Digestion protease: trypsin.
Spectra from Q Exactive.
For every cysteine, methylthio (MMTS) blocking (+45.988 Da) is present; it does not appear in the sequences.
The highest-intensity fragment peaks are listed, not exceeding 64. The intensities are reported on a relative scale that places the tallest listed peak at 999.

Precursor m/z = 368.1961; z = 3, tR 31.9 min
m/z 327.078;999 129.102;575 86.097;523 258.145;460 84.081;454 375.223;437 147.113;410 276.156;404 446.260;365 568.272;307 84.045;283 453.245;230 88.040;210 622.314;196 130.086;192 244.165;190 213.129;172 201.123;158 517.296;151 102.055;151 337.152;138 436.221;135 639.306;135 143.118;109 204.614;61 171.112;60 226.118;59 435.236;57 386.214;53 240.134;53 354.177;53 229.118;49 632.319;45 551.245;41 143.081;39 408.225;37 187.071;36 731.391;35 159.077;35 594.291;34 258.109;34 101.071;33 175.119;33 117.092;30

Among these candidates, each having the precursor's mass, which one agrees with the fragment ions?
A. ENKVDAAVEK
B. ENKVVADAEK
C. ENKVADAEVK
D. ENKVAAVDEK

Final answer: A, ENKVDAAVEK.

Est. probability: 99%
Explained peaks: E-H2O immonium = 84.045 | K-NH3 immonium = 84.081 | D immonium = 88.040 | a1 = 102.055 | y1-H2O = 129.102 | y1-NH3 = 130.086 | internal-AA = 143.081 | internal-AV-CO = 143.118 | y1 = 147.113 | internal-DA-CO = 159.077 | internal-AV = 171.112 | internal-DA = 187.071 | internal-VE-CO = 201.123 | internal-VE = 229.118 | internal-DAA = 258.109 | y2-H2O = 258.145 | y2 = 276.156 | b3-H2O = 354.177 | y3 = 375.223 | y4 = 446.260 | b4-H2O = 453.245 | y5 = 517.296 | b5-H2O = 568.272 | y6 = 632.319 | b6-H2O = 639.306 | y7 = 731.391